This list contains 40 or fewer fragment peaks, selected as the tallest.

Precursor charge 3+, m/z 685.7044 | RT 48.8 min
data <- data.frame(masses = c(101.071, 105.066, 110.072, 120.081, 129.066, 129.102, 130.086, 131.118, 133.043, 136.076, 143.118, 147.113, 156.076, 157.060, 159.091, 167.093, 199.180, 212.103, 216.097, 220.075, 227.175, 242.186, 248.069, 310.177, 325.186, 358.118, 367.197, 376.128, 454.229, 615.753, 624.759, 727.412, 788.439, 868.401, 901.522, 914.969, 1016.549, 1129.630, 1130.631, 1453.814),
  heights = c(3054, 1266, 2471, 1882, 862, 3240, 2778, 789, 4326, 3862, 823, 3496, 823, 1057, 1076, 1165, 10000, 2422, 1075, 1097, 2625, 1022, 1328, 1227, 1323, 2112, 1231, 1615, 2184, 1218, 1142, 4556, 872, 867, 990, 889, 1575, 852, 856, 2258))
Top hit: IIC(cam)SQPNILH(cam)GVIVSGYK (35%); else another sequence or form (65%)
Peaks accounted for:
| m/z | ion |
|---|---|
| 199.180 | a2 |
| 727.412 | y13^2 |
| 133.043 | imm C(cam) |
| 136.076 | imm Y |
| 147.113 | y1 |
| 129.102 | y1-H2O |
| 101.071 | imm Q |
| 130.086 | y1-NH3 |
| 227.175 | b2 |
| 110.072 | imm H |
| 212.103 | int(PN) |
| 1453.814 | y13 |
| 454.229 | y4 |
| 358.118 | int(C(cam)SQ-H2O) |
| 376.128 | int(C(cam)SQ) |
| 1016.549 | y9 |
| 248.069 | int(C(cam)S) |
| 325.186 | int(PNI) |
| 367.197 | y3 |
| 310.177 | y2 |
| 220.075 | int(C(cam)S-CO) |
| 216.097 | int(SQ) |
| 914.969 | y16^2 |
| 1130.631 | y10 isotope |
| 1129.630 | y10 |

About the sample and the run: The origin of the sample is Mus musculus. The study used heparin affinity proteomics to identify heparin-binding proteins in pancreas and plasma of normal mice and mice with caerulein-induced acute pancreatitis. This dataset covers the heparin-bound fraction of plasma from normal mice and mice with acute pancreatitis. Cleavage enzyme: trypsin. Instrument | Q Exactive.